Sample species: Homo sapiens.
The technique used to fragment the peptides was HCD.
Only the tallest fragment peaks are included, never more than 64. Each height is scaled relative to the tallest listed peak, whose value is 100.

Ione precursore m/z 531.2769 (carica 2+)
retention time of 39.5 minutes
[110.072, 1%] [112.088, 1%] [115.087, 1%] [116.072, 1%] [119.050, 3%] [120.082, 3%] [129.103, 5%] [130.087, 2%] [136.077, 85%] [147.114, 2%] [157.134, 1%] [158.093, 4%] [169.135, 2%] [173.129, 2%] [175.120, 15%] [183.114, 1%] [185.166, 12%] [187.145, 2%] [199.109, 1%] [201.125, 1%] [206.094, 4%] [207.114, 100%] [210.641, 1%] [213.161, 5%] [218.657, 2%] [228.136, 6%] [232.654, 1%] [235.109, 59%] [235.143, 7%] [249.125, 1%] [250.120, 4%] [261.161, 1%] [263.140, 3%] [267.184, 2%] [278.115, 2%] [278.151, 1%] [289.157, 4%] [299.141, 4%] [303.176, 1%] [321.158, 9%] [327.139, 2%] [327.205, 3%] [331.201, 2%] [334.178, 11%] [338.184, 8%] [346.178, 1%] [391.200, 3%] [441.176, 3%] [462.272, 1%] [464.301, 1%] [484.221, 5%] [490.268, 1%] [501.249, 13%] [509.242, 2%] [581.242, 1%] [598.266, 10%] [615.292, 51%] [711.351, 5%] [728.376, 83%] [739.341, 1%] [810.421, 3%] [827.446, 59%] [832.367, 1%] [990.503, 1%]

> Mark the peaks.
175.120 y1 +R, 338.184 y2 +Y, 501.249 y3 +Y, 615.292 y4 +N, 728.376 y5 +L, 827.446 y6 +V, 990.503 y7 +Y, 235.109 b2 +AY, 334.178 b3 +V, 158.093 y1-NH3, 321.158 y2-NH3, 484.221 y3-NH3, 598.266 y4-NH3, 711.351 y5-NH3, 810.421 y6-NH3, 207.114 a2, 185.166 internal VL-CO, 213.161 internal VL, 228.136 internal LN, 235.143 internal YV-CO, 250.120 internal NY-CO, 263.140 internal YV, 278.115 internal NY, 327.205 internal VLN, 391.200 internal LNY, 441.176 internal NYY, 490.268 internal YVLN, 112.088 imm R-NH3, 136.077 imm Y

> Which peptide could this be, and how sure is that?
AYVLNYYR
How sure: 99%

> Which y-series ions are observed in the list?
y1, y2, y3, y4, y5, y6 and y7.

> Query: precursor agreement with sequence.
The computed m/z is 531.2744; the error is therefore +4.8 ppm.

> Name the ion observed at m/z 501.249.
The m/z 501.249 peak is y3, meaning the last 3 residues (YYR), charge 1+.

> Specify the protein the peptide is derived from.
Voltage-gated potassium channel KCNC2 (KCNC2, Q96PR1), residues 112 to 119 (not unique: other genes encoding it, 2).